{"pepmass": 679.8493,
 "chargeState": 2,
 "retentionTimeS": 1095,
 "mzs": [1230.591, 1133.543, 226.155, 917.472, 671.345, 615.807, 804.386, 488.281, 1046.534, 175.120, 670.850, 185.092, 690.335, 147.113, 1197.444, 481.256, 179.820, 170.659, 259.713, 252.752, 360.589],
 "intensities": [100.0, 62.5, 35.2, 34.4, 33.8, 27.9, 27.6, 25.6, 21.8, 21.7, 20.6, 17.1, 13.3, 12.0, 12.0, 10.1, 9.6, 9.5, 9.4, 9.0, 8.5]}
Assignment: KPSEINSDIAER
Confidence: high
Molecular formula: C56H95N17O22
Bonds covered: 7 of 11
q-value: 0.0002
Order not fixed by the main ion series: S3-E4, S7-D8, I9-E11
Annotation: 1230.591 y11 | 1133.543 y10 | 226.155 b2 | 917.472 y8 | 671.345 precursor-NH3++ | 615.807 y11++ | 804.386 y7 | 488.281 y4 | 175.120 y1 | 670.850 precursor-H2O++ | 185.092 int. PS | 690.335 y6

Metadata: Sample details: organism: Plasmodium falciparum. Digestion was done with trypsin. Peptides were fragmented with HCD.